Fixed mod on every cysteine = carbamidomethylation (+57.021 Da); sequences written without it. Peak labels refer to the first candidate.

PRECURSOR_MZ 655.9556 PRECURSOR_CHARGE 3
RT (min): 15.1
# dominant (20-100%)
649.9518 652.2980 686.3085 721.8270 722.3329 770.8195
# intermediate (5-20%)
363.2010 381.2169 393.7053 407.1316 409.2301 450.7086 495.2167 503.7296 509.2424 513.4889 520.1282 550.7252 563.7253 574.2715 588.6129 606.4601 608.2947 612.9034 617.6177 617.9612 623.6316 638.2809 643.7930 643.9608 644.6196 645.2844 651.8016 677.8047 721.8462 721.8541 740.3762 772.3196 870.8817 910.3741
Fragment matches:
y11++	651.8016
y13++	770.8195
y15++	870.8817
b16++	910.3741
y7-H2O++	450.7086
y12-H3PO4++	686.3085
y13-H3PO4++	721.8270
p-H2O+++	649.9518
int AS(+79.97)PA	407.1316
y11++ iso1	652.2980
y13-H3PO4++ iso1	722.3329
Shortlist:
1. QPTVAS(+79.97)PAESDEENRQK | 0.90
Modified residues: phosphorylation on S6 | Monoisotopic mass: 1964.8477 Da | Intensity explained: 51% | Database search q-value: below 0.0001 | From protein: DNA-binding protein SATB1 (SATB1, Q01826) | Location: 628-644 | Taxon: Homo sapiens

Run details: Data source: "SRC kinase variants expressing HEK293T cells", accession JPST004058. Organism of origin: Homo sapiens. Conditions of this sample: strain: HEK293T; material: cell lysate; extract: TiO2 phosphopeptide enrichment. The digestion used trypsin.